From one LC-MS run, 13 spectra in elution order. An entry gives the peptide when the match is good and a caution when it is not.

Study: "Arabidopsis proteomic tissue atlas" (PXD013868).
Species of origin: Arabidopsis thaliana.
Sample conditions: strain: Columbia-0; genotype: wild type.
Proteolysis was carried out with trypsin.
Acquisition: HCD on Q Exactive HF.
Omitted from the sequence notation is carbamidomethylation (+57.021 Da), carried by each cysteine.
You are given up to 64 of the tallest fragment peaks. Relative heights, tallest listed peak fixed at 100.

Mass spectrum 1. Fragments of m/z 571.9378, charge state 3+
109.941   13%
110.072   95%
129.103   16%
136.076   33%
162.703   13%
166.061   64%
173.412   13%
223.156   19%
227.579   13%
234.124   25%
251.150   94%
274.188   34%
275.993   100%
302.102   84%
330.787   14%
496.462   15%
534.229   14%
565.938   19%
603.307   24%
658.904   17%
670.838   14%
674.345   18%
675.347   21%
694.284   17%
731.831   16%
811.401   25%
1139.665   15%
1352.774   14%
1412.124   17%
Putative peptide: IHTESGNYHAAEEVR at M+1 [probable]
Mods: none
Calculated mass: 1711.7914 Da
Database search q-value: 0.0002
Neutral mass: 1712.792 Da (M+1 peak)
Residues whose order the peaks leave open: I1-H2, T3-Y8, A11-E13, V14-R15
Fragment assignments:
- immonium H, 110.07
- b2, 251.15
- y2, 274.19
- immonium Y, 136.08
- y7, 811.40
- y5, 603.31
- y6 iso1, 675.35
- a2, 223.16
- y6, 674.35
- y13(2+), 731.83

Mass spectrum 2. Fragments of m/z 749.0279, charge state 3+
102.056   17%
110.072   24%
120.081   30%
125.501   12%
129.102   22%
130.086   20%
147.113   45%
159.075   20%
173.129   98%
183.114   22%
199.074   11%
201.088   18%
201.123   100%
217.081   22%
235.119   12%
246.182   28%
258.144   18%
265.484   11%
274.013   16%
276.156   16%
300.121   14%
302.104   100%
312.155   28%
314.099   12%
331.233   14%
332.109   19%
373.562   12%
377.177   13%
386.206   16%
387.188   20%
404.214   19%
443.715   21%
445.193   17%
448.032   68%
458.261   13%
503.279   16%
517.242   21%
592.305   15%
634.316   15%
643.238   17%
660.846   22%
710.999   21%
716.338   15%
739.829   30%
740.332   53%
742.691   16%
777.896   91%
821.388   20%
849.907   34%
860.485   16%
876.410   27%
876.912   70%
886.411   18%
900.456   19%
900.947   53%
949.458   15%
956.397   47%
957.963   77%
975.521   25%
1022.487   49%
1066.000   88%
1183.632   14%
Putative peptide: LSEDTGSPHHHADILMVQEK at M+1 [secure]
Mods: none
Calculated mass: 2243.0641 Da
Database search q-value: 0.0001
Neutral mass: 2244.062 Da (M+1 peak)
Residues whose order the peaks leave open: G6-S7, P8-H9, H11-A12
Fragment assignments:
- b2, 201.12
- a2, 173.13
- y13(2+), 777.90
- y19(2+), 1066.00
- y17(2+), 957.96
- b14-H2O(2+), 740.33
- y18(2+), 1022.49
- y1, 147.11
- y15(2+), 849.91
- b3-H2O, 312.16
- y8, 975.52
- immonium H, 110.07
- b2-H2O, 183.11
- y11(2+), 660.85
- SE internal, 217.08
- y1-H2O, 129.10
- y19(3+), 711.00
- y1-NH3, 130.09
- TG internal, 159.08
- y3-NH3, 387.19
- y16(2+), 900.46
- SED internal, 332.11
- y3, 404.21
- y2-H2O, 258.14
- immonium E, 102.06
- b4, 445.19
- y7, 860.49
- y3-H2O, 386.21
- y2, 276.16
- precursor-H2O(3+), 742.69
- y4, 503.28
- y17-NH3(2+), 949.46
- y10(2+), 592.31
- y5, 634.32
- y10, 1183.63
- PH internal, 235.12
- SED-H2O internal, 314.10

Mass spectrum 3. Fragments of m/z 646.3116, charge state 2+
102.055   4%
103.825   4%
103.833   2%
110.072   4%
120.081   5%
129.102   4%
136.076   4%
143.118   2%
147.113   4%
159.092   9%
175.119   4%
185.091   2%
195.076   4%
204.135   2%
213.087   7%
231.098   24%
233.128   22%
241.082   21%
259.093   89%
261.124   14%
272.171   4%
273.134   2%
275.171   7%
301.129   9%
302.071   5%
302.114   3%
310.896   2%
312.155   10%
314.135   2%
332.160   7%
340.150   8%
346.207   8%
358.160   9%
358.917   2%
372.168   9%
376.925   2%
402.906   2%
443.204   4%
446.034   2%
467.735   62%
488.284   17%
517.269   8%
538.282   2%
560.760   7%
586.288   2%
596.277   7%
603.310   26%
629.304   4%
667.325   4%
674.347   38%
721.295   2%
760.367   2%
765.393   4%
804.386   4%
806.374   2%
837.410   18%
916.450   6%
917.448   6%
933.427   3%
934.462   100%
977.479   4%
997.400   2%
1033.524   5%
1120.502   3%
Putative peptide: EEVPYAN(deam)GNGLK [secure]
Mods: deamidation on N7
Calculated mass: 1290.6092 Da
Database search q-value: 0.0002
Neutral mass: 1290.609 Da
Residues whose order the peaks leave open: G8-L11
Fragment assignments:
- y9, 934.46
- b2, 259.09
- y9(2+), 467.74
- y7, 674.35
- y6, 603.31
- a2, 231.10
- PY-CO internal, 233.13
- b2-H2O, 241.08
- y8, 837.41
- y5, 488.28
- PY internal, 261.12
- b3, 358.16
- b3-H2O, 340.15
- y10(2+), 517.27
- PYA internal, 332.16
- y10, 1033.52
- immonium Y, 136.08
- y1-H2O, 129.10
- a1, 102.06
- y1, 147.11
- y6-NH3, 586.29

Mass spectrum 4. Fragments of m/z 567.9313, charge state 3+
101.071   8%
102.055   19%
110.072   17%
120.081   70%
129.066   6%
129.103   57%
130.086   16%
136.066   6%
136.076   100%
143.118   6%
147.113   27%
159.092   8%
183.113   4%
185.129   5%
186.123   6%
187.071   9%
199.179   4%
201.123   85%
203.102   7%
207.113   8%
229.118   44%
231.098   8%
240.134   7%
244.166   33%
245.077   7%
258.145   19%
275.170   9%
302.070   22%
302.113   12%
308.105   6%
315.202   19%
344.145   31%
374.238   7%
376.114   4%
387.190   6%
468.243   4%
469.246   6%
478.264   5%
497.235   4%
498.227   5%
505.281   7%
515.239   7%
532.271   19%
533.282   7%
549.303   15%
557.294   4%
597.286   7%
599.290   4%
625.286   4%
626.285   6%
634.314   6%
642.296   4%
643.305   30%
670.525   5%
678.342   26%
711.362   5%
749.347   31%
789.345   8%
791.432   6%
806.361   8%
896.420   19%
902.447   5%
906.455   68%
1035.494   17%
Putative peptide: KQEQ(deam)QYFDEMVQK [uncertain]; alternatively KQ(deam)EQQYFDEMVQK [uncertain]; alternatively KQEQQ(deam)YFDEMVQK [outside chance]
Localization is not certain.
Neutral mass: 1700.772 Da
Fragment assignments for the first candidate:
- immonium Y, 136.08
- b2-H2O(2+), 120.08
- y1-H2O, 129.10
- y6, 749.35
- b5, 643.31
- y1, 147.11
- y7, 896.42
- y2-NH3, 258.15
- immonium E, 102.06
- y1-NH3, 130.09
- y2, 275.17
- b6, 806.36
- immonium Q, 101.07
- b6-NH3, 789.35
- b4, 515.24
- y4, 505.28
- y3, 374.24
- b2-NH3, 240.13
- b5-NH3, 626.29
- y5, 634.31
- b4-NH3, 498.23
- b4-H2O, 497.24
- b5-H2O, 625.29
- DEM internal, 376.11

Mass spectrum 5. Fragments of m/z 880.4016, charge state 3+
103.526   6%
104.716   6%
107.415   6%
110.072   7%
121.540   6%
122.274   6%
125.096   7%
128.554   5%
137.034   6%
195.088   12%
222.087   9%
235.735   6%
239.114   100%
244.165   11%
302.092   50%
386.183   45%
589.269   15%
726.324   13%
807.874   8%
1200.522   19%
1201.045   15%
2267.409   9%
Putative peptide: THFYTTSGELQSNGELFHGNGEGR at M+1 [outside chance]; alternatively THFYTTSGELQSN(deam)GELFHGNGEGR [outside chance]
The 1 Da shift has two readings: isotope or deamidation.
Neutral mass: 2638.183 Da (M+1 peak)
Fragment assignments for the first candidate:
- b2, 239.11
- b3, 386.18
- y22(2+), 1200.52
- y6, 589.27
- y7, 726.32
- HG internal, 195.09
- y15(2+), 807.87
- immonium H, 110.07

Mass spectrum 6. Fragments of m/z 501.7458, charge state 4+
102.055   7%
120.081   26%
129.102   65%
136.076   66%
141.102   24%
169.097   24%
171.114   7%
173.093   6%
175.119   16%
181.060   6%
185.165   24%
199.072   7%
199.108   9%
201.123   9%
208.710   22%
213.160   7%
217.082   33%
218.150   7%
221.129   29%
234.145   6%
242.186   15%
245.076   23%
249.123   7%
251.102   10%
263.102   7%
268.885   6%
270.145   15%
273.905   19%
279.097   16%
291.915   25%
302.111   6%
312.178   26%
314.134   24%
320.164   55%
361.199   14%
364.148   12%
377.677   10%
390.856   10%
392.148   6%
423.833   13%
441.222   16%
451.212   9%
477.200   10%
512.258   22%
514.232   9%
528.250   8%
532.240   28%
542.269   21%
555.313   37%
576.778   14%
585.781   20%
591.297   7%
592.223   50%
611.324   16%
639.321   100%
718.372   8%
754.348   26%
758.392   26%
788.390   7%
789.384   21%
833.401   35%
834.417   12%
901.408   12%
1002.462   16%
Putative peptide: KLPTDYDPATFDPTEHR at M+1 [secure]
Mods: none
Calculated mass: 2001.9432 Da
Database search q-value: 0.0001
Neutral mass: 2002.954 Da (M+1 peak)
Residues whose order the peaks leave open: K1-L2, P3-D5, P8-A9
Fragment assignments:
- y5, 639.32
- immonium Y, 136.08
- y5(2+), 320.16
- PTDYD internal, 592.22
- b5, 555.31
- b7, 833.40
- TD internal, 217.08
- TF-CO internal, 221.13
- PATFD internal, 532.24
- y6, 754.35
- y2, 312.18
- immonium F, 120.08
- PA-CO internal, 141.10
- PA internal, 169.10
- PTD internal, 314.13
- y4, 542.27
- y10(2+), 585.78
- y3, 441.22
- y8, 1002.46
- y1, 175.12
- DY internal, 279.10
- PAT internal, 270.15
- b2, 242.19
- y10-H2O(2+), 576.78
- y7, 901.41
- TFD internal, 364.15
- y10(3+), 390.86
- PTDY internal, 477.20
- DY-CO internal, 251.10
- y6(2+), 377.68
- y7(2+), 451.21
- PT internal, 199.11
- b6, 718.37
- y9-H2O(2+), 528.25
- FD internal, 263.10
- PT-CO internal, 171.11
- TF internal, 249.12
- TD-H2O internal, 199.07
- immonium E, 102.06
- AT internal, 173.09

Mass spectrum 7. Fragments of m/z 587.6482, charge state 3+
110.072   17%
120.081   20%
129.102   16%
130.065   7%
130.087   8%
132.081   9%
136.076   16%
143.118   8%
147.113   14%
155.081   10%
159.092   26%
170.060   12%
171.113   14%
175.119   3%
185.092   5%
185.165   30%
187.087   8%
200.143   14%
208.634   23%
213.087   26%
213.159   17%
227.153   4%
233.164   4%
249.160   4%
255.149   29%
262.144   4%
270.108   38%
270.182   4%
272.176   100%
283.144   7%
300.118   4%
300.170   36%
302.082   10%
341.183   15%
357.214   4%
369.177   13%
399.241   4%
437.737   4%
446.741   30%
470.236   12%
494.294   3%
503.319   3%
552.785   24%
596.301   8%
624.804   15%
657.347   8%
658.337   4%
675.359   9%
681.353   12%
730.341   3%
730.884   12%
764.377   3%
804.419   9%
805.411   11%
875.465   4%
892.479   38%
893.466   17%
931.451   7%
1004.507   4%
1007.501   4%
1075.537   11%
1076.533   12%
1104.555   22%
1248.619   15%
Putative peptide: WIVLGSPDPYEKLDK at M+1 [secure]
Mods: none
Calculated mass: 1758.9192 Da
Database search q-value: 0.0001
Neutral mass: 1759.923 Da (M+1 peak)
Residues whose order the peaks leave open: W1-I2, P9-E11, K12-L13
Fragment assignments:
- a2, 272.18
- y7, 892.48
- b2, 300.17
- IV-CO internal, 185.17
- y7(2+), 446.74
- PD internal, 213.09
- immonium W, 159.09
- y9(2+), 552.79
- y9, 1104.56
- IV internal, 213.16
- y1-H2O, 129.10
- immonium Y, 136.08
- y11, 1248.62
- y11(2+), 624.80
- LG internal, 171.11
- y1, 147.11
- y12(2+), 681.35
- y13(2+), 730.88
- y10(2+), 596.30
- LG-CO internal, 143.12
- y1-NH3, 130.09
- SP internal, 185.09
- y2, 262.14
- y3-H2O, 357.21
- VLG internal, 270.18
- y8, 1007.50
- y7-NH3, 875.47
- SPD internal, 300.12
- y7-H2O(2+), 437.74
- b3, 399.24
- y4, 503.32
- PDPYEK internal, 730.34

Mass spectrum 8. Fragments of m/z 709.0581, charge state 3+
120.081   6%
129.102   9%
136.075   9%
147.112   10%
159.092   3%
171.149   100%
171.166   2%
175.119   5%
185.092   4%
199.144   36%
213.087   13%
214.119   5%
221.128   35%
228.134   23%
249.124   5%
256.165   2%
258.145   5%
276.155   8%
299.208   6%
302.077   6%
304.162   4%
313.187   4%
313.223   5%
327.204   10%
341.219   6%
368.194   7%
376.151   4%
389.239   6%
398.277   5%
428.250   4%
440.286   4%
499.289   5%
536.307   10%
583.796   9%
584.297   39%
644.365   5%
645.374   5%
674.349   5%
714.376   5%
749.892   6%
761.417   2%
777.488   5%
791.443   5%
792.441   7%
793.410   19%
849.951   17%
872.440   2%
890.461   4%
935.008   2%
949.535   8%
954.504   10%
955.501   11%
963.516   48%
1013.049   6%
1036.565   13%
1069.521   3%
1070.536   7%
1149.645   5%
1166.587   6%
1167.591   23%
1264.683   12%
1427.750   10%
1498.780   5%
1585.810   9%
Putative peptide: VVGGLLSAYDLSGDKIFLEK at M+1 [secure]
Mods: none
Calculated mass: 2123.1514 Da
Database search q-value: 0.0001
Neutral mass: 2124.152 Da (M+1 peak)
Residues whose order the peaks leave open: G13-D14, K15-I16
Fragment assignments:
- a2, 171.15
- y18(2+), 963.52
- b2, 199.14
- GGL internal, 228.13
- y14(2+), 793.41
- y15(2+), 849.95
- y9, 1036.57
- y11, 1264.68
- VGGL internal, 327.20
- y1, 147.11
- y18-H2O(2+), 954.50
- y12, 1427.75
- y4, 536.31
- y1-H2O, 129.10
- y14, 1585.81
- immonium Y, 136.08
- y2, 276.16
- y8, 949.54
- GGLL internal, 341.22
- immonium F, 120.08
- y3, 389.24
- y13(2+), 749.89
- y19(2+), 1013.05
- y2-H2O, 258.15
- y10, 1149.65
- y13, 1498.78
- VGG internal, 214.12
- y6, 777.49
- y12(2+), 714.38
- b4, 313.19
- y17(2+), 935.01
- b3, 256.17

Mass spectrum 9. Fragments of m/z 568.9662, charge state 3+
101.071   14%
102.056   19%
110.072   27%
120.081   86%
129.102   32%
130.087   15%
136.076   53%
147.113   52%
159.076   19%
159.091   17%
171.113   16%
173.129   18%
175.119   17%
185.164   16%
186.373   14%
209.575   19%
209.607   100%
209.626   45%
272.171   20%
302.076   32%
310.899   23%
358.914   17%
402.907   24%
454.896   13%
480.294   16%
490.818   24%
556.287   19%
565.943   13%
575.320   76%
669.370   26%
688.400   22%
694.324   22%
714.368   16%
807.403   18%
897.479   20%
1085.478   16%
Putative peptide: VATHFLVELM(ox)DWVK at M+1 [favoured]; alternatively VATHFLVELMDW(ox)VK at M+1 [outside chance]
Localization is not certain.
Neutral mass: 1703.877 Da (M+1 peak)
Fragment assignments for the first candidate:
- immonium F, 120.08
- y1, 147.11
- y1-H2O, 129.10
- immonium H, 110.07
- b6, 669.37
- y5, 694.32
- b8, 897.48
- b5, 556.29
- immonium E, 102.06
- y6, 807.40
- immonium W, 159.09
- b2, 171.11
- y1-NH3, 130.09

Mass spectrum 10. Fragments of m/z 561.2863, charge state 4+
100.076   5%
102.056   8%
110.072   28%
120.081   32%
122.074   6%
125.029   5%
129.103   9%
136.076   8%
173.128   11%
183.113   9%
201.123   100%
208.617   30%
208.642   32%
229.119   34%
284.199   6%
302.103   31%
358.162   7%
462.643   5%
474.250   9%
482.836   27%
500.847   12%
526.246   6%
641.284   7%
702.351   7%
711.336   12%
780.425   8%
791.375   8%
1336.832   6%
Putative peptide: DLEVLLHSVMHLENHPMAR at M+1 [uncertain]
Neutral mass: 2241.116 Da (M+1 peak)
Fragment assignments:
- a2, 201.12
- b2, 229.12
- immonium H, 110.07
- y12(2+), 711.34
- y4, 474.25
- immonium E, 102.06
- y12-H2O(2+), 702.35
- b3, 358.16

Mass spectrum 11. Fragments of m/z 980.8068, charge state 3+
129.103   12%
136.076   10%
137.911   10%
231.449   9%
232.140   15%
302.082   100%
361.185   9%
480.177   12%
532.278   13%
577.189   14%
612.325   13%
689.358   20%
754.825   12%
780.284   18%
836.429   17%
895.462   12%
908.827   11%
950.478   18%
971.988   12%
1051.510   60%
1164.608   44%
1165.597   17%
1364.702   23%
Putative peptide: DSNYNADPVLQDSGVSIITNFTQVEGR at M+1 [probable]
Mods: none
Calculated mass: 2938.3945 Da
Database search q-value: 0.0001
Neutral mass: 2939.399 Da (M+1 peak)
Residues whose order the peaks leave open: D1-Y4, N5-D7, P8-V15, S16-I17, T22-V24, G26-R27
Fragment assignments:
- y9, 1051.51
- y10, 1164.61
- y12, 1364.70
- y6, 689.36
- y8, 950.48
- b7, 780.28
- y7, 836.43
- y2, 232.14
- b5-NH3, 577.19
- b4, 480.18
- immonium Y, 136.08
- y3, 361.19

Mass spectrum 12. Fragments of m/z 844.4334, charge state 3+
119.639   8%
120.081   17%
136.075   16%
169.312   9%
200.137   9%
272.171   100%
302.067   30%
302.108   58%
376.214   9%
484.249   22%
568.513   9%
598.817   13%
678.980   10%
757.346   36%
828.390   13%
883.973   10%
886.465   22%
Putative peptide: REESLSLALQSVIEFAGSEPDPR at M+1 [uncertain]
Neutral mass: 2530.278 Da (M+1 peak)
Fragment assignments:
- y2, 272.17
- y7, 757.35
- y4, 484.25
- b8, 886.47
- immonium F, 120.08
- b11-H2O(2+), 598.82
- y8, 828.39

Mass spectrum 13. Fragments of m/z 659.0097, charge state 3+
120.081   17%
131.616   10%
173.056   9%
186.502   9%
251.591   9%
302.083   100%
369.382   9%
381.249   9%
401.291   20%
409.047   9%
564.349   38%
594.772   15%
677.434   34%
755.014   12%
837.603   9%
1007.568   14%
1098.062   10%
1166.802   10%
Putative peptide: GDSSIDAHALACVLYILR at M+1 [probable]
Mods: only the fixed ones
Calculated mass: 1973.0040 Da
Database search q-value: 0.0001
Neutral mass: 1974.007 Da (M+1 peak)
Residues whose order the peaks leave open: G1-D2, S3-L10, A11-V13, I16-R18
Fragment assignments:
- y4, 564.35
- y5, 677.43
- y3, 401.29
- y8, 1007.57
- b2, 173.06